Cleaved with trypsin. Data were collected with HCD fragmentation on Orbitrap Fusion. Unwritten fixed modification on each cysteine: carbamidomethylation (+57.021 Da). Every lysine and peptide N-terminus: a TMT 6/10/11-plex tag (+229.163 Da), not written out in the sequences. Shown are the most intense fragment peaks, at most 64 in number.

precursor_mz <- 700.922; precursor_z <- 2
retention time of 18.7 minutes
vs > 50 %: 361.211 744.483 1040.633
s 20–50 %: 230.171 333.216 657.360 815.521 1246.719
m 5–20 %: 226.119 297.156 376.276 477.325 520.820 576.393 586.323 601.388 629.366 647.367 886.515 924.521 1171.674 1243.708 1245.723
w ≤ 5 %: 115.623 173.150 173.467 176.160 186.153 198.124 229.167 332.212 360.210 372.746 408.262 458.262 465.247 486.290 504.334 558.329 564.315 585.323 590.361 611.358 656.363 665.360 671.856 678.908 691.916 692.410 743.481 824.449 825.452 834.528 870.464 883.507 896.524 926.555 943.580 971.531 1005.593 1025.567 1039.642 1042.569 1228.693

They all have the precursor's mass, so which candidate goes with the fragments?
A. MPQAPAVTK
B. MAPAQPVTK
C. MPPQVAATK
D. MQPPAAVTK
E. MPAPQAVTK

Answer: A
b and y ions matched in the spectrum: 17 for A, 9 for B, 9 for C, 12 for D and 11 for E.

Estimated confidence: 0.99
Peaks accounted for:
* 198.124 = PQ-CO internal
* 226.119 = PQ internal
* 230.171 = cleaved tag
* 297.156 = PQA internal
* 333.216 = a1
* 361.211 = b1
* 372.746 = y5²⁺
* 376.276 = y1
* 408.262 = y6²⁺
* 458.262 = b2
* 465.247 = PQAPA internal
* 477.325 = y2
* 520.820 = y8²⁺
* 558.329 = a3
* 564.315 = PQAPAV internal
* 576.393 = y3
* 586.323 = b3
* 629.366 = a4
* 657.360 = b4
* 691.916 = precursor-H2O²⁺
* 692.410 = precursor-NH3²⁺
* 744.483 = y5
* 815.521 = y6
* 825.452 = b6
* 896.524 = a7
* 924.521 = b7
* 926.555 = y7-NH3
* 943.580 = y7
* 1025.567 = b8
* 1040.633 = y8